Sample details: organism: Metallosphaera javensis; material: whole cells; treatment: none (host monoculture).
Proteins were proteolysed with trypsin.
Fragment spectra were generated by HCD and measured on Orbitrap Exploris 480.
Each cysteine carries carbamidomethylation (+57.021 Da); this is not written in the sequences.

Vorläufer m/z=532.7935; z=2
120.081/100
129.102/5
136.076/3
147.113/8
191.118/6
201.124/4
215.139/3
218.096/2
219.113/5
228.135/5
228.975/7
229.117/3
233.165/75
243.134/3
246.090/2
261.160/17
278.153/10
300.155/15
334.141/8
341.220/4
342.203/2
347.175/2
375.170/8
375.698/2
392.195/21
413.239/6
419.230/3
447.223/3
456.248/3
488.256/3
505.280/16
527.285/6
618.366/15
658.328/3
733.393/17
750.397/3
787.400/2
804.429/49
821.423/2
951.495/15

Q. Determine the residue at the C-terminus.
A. Lysine, symbol K.

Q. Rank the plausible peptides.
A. LFADILNMK
Est. probability: 99%
Runners-up: none close

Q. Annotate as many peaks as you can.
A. 147.11 is y1 +K, 278.15 is y2 +M, 392.20 is y3 +N, 505.28 is y4 +L, 618.37 is y5 +I, 733.39 is y6 +D, 804.43 is y7 +A, 951.50 is y8 +F, 261.16 is b2 +LF, 447.22 is b4 +AD, 129.10 is y1-H2O, 375.17 is y3-NH3, 488.26 is y4-NH3, 787.40 is y7-NH3, 233.17 is a2, 419.23 is a4, 191.12 is internal-FA-CO, 201.12 is internal-DI-CO, 218.10 is internal-NM-CO, 219.11 is internal-FA, 228.14 is internal-LN, 229.12 is internal-DI, 246.09 is internal-NM, 300.16 is internal-ADI, 334.14 is internal-FAD, 341.22 is internal-ILN, 342.20 is internal-DIL, 413.24 is internal-ADIL, 456.25 is internal-DILN, 120.08 is imm F

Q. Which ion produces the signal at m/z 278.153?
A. Ion y2 is the peak at m/z 278.153: the last 2 residues (MK), charge 1+.

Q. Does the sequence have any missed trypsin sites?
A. Count: 0.